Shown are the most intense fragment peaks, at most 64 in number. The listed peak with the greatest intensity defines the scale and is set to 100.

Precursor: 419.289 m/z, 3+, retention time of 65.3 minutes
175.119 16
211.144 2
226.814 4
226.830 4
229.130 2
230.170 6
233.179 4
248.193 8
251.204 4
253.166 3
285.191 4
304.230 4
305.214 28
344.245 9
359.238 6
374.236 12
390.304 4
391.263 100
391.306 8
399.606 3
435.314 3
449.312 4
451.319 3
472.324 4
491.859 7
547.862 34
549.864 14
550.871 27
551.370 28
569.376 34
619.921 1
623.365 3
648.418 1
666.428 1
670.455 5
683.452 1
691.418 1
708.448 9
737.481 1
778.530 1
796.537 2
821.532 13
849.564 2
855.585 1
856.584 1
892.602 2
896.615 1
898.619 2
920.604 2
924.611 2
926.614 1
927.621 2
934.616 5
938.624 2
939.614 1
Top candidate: [+304.2071]-LIRPLLAR - very likely
Modifications: a TMTpro tag on the N-terminus
Elemental formula: C52[13C]7H107N15[15N]2O12
Theoretical neutral mass: 1254.8461 Da
Intensity explained: 30%
Backbone bonds with an ion: 4 of 7
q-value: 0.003
Neutral mass: 1254.845 Da
Residues the ladder does not order: L1-R3, L6-A7
Fragment ions:
175.119 16 y1
211.144 2 ?
226.814 4 ?
226.830 4 ?
229.130 2 y2-NH3
230.170 6 ?
233.179 4 ?
248.193 8 ?
251.204 4 ?
253.166 3 ?
285.191 4 y5^2+
304.230 4 ?
305.214 28 cleaved tag
344.245 9 b3^2+
359.238 6 y3
374.236 12 ?
390.304 4 a1
391.263 100 ?
391.306 8 ?
399.606 3 ?
435.314 3 ?
449.312 4 b5^2+
451.319 3 ?
472.324 4 y4
491.859 7 ?
547.862 34 ?
549.864 14 ?
550.871 27 ?
551.370 28 ?
569.376 34 y5
619.921 1 ?
623.365 3 ?
648.418 1 ?
666.428 1 ?
670.455 5 b3-NH3
683.452 1 ?
691.418 1 ?
708.448 9 y6-NH3
737.481 1 ?
778.530 1 ?
796.537 2 ?
821.532 13 y7-NH3
849.564 2 ?
855.585 1 ?
856.584 1 ?
892.602 2 ?
896.615 1 ?
898.619 2 ?
920.604 2 ?
924.611 2 ?
926.614 1 ?
927.621 2 ?
934.616 5 ?
938.624 2 ?
939.614 1 ?

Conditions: Enzymatic digestion was performed using trypsin. Note that the instrument was Orbitrap Fusion Lumos.